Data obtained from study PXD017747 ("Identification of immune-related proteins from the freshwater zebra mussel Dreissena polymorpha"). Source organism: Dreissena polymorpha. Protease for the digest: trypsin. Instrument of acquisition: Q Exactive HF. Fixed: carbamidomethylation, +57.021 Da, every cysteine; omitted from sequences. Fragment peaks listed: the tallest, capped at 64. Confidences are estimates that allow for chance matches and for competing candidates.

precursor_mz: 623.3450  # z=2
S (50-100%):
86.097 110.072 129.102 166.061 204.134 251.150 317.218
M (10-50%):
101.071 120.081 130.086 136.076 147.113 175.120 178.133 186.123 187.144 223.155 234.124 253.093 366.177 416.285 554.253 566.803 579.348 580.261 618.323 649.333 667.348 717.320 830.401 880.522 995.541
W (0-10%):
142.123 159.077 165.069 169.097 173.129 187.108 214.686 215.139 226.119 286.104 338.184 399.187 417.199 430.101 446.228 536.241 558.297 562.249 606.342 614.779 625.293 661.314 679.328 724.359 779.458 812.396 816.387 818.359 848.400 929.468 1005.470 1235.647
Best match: LHDTSIYVLGK 99%
Modified residues: none; Molecular formula: C57H92N14O17; Mass error: -0.8 ppm; Matched intensity: 69%; Cleavages seen: 10 of 10; Taxon: Dreissena polymorpha; Order taken from the database: none
Peak assignments: 86.097 is imm(L/I); 110.072 is imm(H); 129.102 is y1-H2O; 130.086 is y1-NH3; 136.076 is imm(Y); 147.113 is y1; 186.123 is y2-H2O; 187.108 is y2-NH3; 204.134 is y2; 223.155 is a2; 251.150 is b2; 253.093 is internal-HD; 317.218 is y3; 338.184 is a3; 366.177 is b3; 416.285 is y4; 417.199 is internal-DTSI; 536.241 is b5-H2O; 554.253 is b5; 558.297 is y10-NH3^2; 566.803 is y10^2; 579.348 is y5; 649.333 is b6-H2O; 667.348 is b6; 779.458 is y7; 812.396 is b7-H2O; 830.401 is b7; 880.522 is y8; 929.468 is b8; 995.541 is y9